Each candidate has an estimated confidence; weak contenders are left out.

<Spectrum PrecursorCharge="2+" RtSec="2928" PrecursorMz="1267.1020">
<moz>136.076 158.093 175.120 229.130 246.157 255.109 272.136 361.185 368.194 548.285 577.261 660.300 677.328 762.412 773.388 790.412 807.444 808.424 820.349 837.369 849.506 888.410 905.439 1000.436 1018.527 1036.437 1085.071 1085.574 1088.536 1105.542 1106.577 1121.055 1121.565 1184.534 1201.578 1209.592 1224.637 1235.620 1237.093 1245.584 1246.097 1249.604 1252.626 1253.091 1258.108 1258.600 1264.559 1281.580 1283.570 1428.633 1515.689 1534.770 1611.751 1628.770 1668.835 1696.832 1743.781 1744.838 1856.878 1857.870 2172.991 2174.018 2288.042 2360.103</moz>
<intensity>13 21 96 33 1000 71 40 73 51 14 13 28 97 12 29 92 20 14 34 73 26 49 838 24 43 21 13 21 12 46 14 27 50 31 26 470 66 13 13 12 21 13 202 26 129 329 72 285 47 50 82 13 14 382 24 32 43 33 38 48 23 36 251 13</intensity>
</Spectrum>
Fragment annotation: 175.120 = y1; 246.157 = y2; 361.185 = y3; 577.261 = y5; 837.369 = y7; 1000.436 = y8; 1184.534 = y10; 1281.580 = y11; 1428.633 = y12; 1515.689 = y13; 1628.770 = y14; 1743.781 = y15; 1856.878 = y16; 1209.592 = y20²⁺; 272.136 = b2; 548.285 = b4; 677.328 = b5; 790.412 = b6; 905.439 = b7; 1018.527 = b8; 1105.542 = b9; 1252.626 = b10; 1696.832 = b14; 2172.991 = b18; 2288.042 = b19; 158.093 = y1-NH3; 229.130 = y2-NH3; 820.349 = y7-NH3; 1264.559 = y11-NH3; 1611.751 = y14-NH3; 255.109 = b2-NH3; 368.194 = b3-NH3; 660.300 = b5-NH3; 773.388 = b6-NH3; 888.410 = b7-NH3; 1088.536 = b9-NH3; 762.412 = a6; 1224.637 = a10; 1668.835 = a14; 1258.108 = precursor-H2O²⁺; 1258.600 = precursor-NH3²⁺; 136.076 = imm. Y; 1857.870 = y16 iso1
Top hit: DRLYELDISFPPSYPYSEDAR [firm, 99%]
Modifications: none
Molecular formula: C115H165N27O38
Share of listed intensity explained: 92%
Backbone bonds with an ion: 16 of 20
Taxon: Homo sapiens
Precursor neutral mass: 2532.189 Da

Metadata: Sample: Homo sapiens. Enzyme used for proteolysis: trypsin. Fragmentation by HCD.